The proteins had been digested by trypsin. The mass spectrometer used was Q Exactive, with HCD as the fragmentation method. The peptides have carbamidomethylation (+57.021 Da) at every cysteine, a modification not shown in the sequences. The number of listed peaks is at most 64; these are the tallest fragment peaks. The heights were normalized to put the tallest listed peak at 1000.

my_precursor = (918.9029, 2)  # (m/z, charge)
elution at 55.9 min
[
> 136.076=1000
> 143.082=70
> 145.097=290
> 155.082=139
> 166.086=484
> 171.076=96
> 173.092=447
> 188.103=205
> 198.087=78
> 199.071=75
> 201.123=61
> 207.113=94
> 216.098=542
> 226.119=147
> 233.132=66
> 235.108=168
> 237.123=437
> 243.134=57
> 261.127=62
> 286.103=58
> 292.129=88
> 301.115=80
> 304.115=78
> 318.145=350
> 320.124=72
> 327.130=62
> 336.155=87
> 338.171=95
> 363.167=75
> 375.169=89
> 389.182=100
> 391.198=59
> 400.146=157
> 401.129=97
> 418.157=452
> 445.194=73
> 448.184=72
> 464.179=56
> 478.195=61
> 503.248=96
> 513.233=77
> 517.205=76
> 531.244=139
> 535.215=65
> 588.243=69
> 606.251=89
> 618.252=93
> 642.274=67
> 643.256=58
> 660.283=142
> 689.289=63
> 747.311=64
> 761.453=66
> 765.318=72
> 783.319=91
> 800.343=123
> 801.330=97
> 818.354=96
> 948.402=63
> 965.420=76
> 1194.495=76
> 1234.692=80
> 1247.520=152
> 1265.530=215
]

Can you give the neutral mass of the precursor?
From (m/z − 1.00728) × 2 we get 1835.791 Da.

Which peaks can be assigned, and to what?
m/z 136.076: imm Y
m/z 145.097: int AT-CO
m/z 155.082: int AT-H2O
m/z 166.086: y1
m/z 173.092: int AT
m/z 188.103: a2
m/z 198.087: b2-H2O
m/z 199.071: b2-NH3
m/z 207.113: int AY-CO
m/z 216.098: b2
m/z 235.108: int AY
m/z 237.123: y2
m/z 243.134: int IE
m/z 286.103: b3-NH3
m/z 292.129: int GAY
m/z 301.115: int GDGA
m/z 304.115: int TSD
m/z 318.145: int YAT-H2O
m/z 320.124: int FGD
m/z 336.155: int YAT
m/z 338.171: y3
m/z 363.167: int SAFG
m/z 391.198: y4-H2O
m/z 400.146: b4-H2O
m/z 401.129: b4-NH3
m/z 418.157: b4
m/z 445.194: int SDIE
m/z 503.248: a5
m/z 513.233: b5-H2O
m/z 531.244: b5
m/z 642.274: b6-H2O
m/z 643.256: b6-NH3
m/z 660.283: b6
m/z 747.311: b7
m/z 800.343: b8-H2O
m/z 801.330: b8-NH3
m/z 818.354: b8
m/z 948.402: b9-NH3
m/z 965.420: b9
m/z 1194.495: b12
m/z 1247.520: b13-H2O
m/z 1265.530: b13

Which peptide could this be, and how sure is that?
NTSDIESAFGDGAYATAF
Confidence: firm, 99%

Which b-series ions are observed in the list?
b2, b4, b5, b6, b7, b8, b9, b12 and b13.